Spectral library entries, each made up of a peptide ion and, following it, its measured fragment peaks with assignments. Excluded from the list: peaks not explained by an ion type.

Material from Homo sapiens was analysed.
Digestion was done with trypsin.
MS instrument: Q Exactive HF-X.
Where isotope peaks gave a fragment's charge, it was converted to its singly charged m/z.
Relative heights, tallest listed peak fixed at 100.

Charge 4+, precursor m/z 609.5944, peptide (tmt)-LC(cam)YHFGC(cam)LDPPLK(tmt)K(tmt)
110.0715  46 (Imm-H)
120.0810  14 (Imm-F)
133.0433  6 (Imm-C(cam))
136.0760  9 (Imm-Y)
218.0600  4 (internal-GC(cam))
230.1709  32 (whole tag)
343.2550  7 (b1)
365.1287  4 (internal-FGC(cam))
376.2766  18 (y1)
475.2901  3 (a2)
503.2847  24 (b2)
638.3550  13 (a3)
666.3500  24 (b3)
733.5350  4 (y2)
775.4138  40 (a4)
803.4088  25 (b4)
846.6197  4 (y3)
922.4828  3 (a5)
943.6728  26 (y4)
950.4783  4 (b5)
1007.4994  6 (b6)
1040.7260  100 (y5)
1139.5349  6 (a7)
1167.5291  3 (b7)
1485.8909  2 (y9)
Estimated confidence: almost certain, 99%

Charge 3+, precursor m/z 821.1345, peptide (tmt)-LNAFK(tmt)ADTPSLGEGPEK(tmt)
230.1710  71 (whole tag)
315.2600  6 (a1)
343.2554  7 (b1)
376.2768  18 (y1)
457.2987  7 (b2)
602.3726  8 (y3)
659.3947  11 (y4)
845.4601  13 (y6)
1032.6642  5 (b5)
1142.6285  12 (y9)
1218.7284  62 (b7)
1243.6760  7 (y10)
1319.7810  14 (b8)
1503.8632  7 (b10)
2461.3940  100 (prec)
Estimated confidence: almost certain, 99%

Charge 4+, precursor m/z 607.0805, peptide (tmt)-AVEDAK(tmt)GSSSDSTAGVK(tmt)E
102.0553  8 (Imm-E)
148.0609  6 (y1)
157.0613  13 (internal-SS-H2O)
175.0720  10 (internal-SS)
230.1711  100 (whole tag)
301.2084  13 (b1)
400.2771  14 (b2)
505.3201  83 (y2)
514.3571  17 (internal-GVK(tmt))
529.3199  9 (b3)
604.3887  14 (y3)
644.3470  32 (b4)
661.4108  59 (y4)
732.4491  16 (y5)
1044.6483  10 (a6)
1072.6440  60 (b6)
1129.6656  29 (b7)
1188.7000  10 (a8)
1198.6865  13 (b8-H2O)
1216.6982  30 (b8)
1275.7356  10 (a9)
1285.7159  9 (b9-H2O)
1303.7296  18 (b9)
1362.7678  7 (a10)
1372.7531  7 (b10-H2O)
1390.7635  9 (b10)
1505.7900  85 (b11)
1564.8260  7 (a12)
1574.8121  28 (b12-H2O)
1592.8248  12 (b12)
1665.8748  9 (a13)
1675.8597  26 (b13-H2O)
1693.8727  10 (b13)
1821.9324  10 (b15)
Estimated confidence: almost certain, 99%

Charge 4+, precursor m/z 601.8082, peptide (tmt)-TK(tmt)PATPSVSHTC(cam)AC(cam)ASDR
110.0716  100 (Imm-H)
112.0872  4 (Imm-R-NH3)
133.0435  4 (Imm-C(cam))
158.0930  6 (y1-NH3)
169.0977  4 (internal-PA)
175.1196  49 (y1)
185.0927  5 (internal-PS)
197.1040  7 (internal-SH-CO)
225.0990  11 (internal-SH)
230.1710  50 (whole tag)
232.0759  4 (internal-C(cam)A)
239.1149  5 (internal-HT)
331.2185  5 (b1)
377.1794  4 (y3)
448.2166  8 (y4)
470.3060  4 (b5-H2O++)
608.2472  13 (y5)
660.4828  10 (a2)
679.2847  24 (y6)
688.4778  16 (b2)
828.5729  7 (a4)
839.3159  36 (y7)
856.5684  20 (b4)
922.3491  4 (y8-H2O)
929.6218  13 (a5)
940.3640  43 (y8)
957.6164  68 (b5)
1059.4132  12 (y9-H2O)
1077.4233  10 (y9)
1113.7072  17 (a7)
1123.6910  25 (b7-H2O)
1141.7020  90 (b7)
1146.4451  6 (y10-H2O)
1164.4559  8 (y10)
1212.7760  19 (a8)
1222.7603  10 (b8-H2O)
1240.7709  33 (b8)
1299.8077  6 (a9)
1309.7932  32 (b9-H2O)
1327.8033  52 (b9)
1547.9004  11 (b11-H2O)
Estimated confidence: almost certain, 99%